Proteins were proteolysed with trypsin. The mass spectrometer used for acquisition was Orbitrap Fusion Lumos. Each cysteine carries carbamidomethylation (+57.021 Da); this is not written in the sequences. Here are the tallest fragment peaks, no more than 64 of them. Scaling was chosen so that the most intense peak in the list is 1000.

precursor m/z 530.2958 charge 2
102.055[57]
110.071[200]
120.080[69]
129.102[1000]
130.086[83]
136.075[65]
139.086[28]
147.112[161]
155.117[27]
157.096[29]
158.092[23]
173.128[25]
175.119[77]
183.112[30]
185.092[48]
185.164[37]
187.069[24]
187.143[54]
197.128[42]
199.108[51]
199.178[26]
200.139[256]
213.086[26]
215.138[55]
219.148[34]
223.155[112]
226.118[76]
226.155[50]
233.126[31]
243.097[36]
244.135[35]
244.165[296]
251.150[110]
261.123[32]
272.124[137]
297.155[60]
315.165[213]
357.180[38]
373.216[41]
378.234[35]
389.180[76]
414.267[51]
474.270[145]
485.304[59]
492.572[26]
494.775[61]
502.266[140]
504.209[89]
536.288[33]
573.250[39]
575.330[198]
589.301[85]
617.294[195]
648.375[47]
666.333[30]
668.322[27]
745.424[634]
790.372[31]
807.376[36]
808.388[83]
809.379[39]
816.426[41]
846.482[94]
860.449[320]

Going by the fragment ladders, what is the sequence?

The precursor ion at m/z 530.2958 carries charge 2+, so its neutral mass is 1058.577 Da.

y series, read from the C-terminus, beginning at water plus a proton (19.018):
y1 147.112: +128.094 = K
y2 244.165: +97.053 = P
y4 414.267: +170.102 = a gap that could be A + V, or G + L/I
y5 485.304: +71.037 = A
y6 648.375: +163.071 = Y
y7 745.424: +97.049 = P
y8 860.449: +115.025 = D
Gap from the last y ion to MH+: 199.14 = a gap that could be A + K

The b series is read from the N-terminus and starts from a proton (1.007):
b2 200.139: +199.132 = a gap that could be A + K
b3 315.165: +115.026 = D
b ion 816.426: +501.261 = a gap, left open
MH+ minus water minus the last b ion: 225.15 = a gap that could be K + P

Putting the steps together: (199.132 Da)DPYA(170.102 Da)PK. This is not a full sequence.

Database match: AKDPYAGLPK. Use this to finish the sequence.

199.132 Da is AK, whose residues add up to 199.132.
170.102 Da is GL, whose residues add up to 170.106.
Its calculated mass is 1058.576 Da, and the precursor gives 1058.577.

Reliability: near certain, 99%
Identified fragments: 129.102 -> y1-H2O, 130.086 -> y1-NH3, 136.075 -> imm Y, 147.112 -> y1, 183.112 -> b2-NH3, 200.139 -> b2, 226.155 -> y2-H2O, 244.165 -> y2, 297.155 -> b3-H2O, 315.165 -> b3, 373.216 -> y7++, 389.180 -> int. PYAG, 414.267 -> y4, 485.304 -> y5, 494.775 -> y9++, 502.266 -> int. PYAGL, 648.375 -> y6, 745.424 -> y7, 816.426 -> b8, 860.449 -> y8